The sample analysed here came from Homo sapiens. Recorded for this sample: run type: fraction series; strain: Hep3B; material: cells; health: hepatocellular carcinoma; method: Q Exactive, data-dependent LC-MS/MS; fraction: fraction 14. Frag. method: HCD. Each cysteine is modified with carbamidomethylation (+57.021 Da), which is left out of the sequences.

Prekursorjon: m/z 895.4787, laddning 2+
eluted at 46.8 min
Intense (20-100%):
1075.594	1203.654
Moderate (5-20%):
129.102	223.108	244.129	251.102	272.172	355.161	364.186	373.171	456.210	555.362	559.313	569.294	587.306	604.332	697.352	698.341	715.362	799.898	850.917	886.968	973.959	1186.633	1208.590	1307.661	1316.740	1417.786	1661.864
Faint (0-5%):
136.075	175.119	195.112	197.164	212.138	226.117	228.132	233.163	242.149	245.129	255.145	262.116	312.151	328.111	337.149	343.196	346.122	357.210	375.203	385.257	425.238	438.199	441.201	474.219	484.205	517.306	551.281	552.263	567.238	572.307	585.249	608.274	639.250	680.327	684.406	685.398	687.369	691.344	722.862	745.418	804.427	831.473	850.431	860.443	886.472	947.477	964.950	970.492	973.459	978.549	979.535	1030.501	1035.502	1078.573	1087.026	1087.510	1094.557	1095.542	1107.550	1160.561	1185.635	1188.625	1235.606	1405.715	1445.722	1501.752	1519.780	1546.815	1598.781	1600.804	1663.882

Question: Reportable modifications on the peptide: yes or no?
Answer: No modification to report.

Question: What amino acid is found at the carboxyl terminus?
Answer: That is arginine (R).

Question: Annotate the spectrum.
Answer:
- y1, 175.119
- y2, 272.172
- y3, 385.257
- y5, 555.362
- y6, 684.406
- y7, 831.473
- y8, 978.549
- y9, 1075.594
- y10, 1203.654
- y11, 1316.740
- y12, 1417.786
- y13, 1546.815
- y14, 1661.864
- b2, 244.129
- b3, 373.171
- b4, 474.219
- b5, 587.306
- b6, 715.362
- b10, 1235.606
- b12, 1405.715
- y2-17, 255.145
- y10-18, 1185.635
- y10-17, 1186.633
- b2-18, 226.117
- b3-18, 355.161
- b4-18, 456.210
- b5-18, 569.294
- b6-18, 697.352
- b6-17, 698.341
- b13-17, 1501.752
- a5, 559.313
- a6, 687.369
- parent-18^2, 886.472
- parent-17^2, 886.968
- int LQ, 242.149
- int PF, 245.129
- int TLQ, 343.196
- int PFFEGL, 691.344

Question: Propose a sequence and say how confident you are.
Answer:
  KDETLQPFFEGLLPR: 99%